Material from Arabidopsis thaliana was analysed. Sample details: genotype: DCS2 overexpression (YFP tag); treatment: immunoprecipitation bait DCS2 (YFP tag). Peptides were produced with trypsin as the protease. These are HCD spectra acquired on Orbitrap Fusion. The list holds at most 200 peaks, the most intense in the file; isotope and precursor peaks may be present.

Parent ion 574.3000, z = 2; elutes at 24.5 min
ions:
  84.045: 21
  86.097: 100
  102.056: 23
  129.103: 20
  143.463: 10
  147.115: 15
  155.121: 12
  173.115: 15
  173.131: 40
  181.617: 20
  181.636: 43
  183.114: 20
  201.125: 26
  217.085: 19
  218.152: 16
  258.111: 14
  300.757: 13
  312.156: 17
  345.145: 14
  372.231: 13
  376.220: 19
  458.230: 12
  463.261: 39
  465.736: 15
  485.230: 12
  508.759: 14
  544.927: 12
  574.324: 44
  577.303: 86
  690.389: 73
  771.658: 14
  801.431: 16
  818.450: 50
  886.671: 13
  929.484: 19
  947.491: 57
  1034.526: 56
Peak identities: {"84.045": "imm E-18", "86.097": "imm L/I", "102.056": "imm E", "129.103": "y1-18", "147.115": "y1", "173.131": "a2", "183.114": "b2-18", "201.125": "b2", "217.085": "SE internal", "218.152": "y2", "258.111": "EQ internal", "312.156": "b3-18", "345.145": "SEQ internal", "376.220": "y4", "458.230": "b4", "463.261": "y5", "465.736": "y9-17^2", "508.759": "y10-18^2", "577.303": "y6", "690.389": "y7", "801.431": "y8-17", "818.450": "y8", "929.484": "y9-18", "947.491": "y9", "1034.526": "y10"}
Possible identities:
1. LSEQLNSSAAK [99%]
PTMs: none
Molecular formula: C47H82N14O19
Theoretical neutral mass: 1146.5881 Da
Error: -2.3 ppm
Matched intensity: 78%
Bond coverage: 9 of 10
Measured neutral mass: 1146.585 Da
Residues the ladder does not order: S8-A9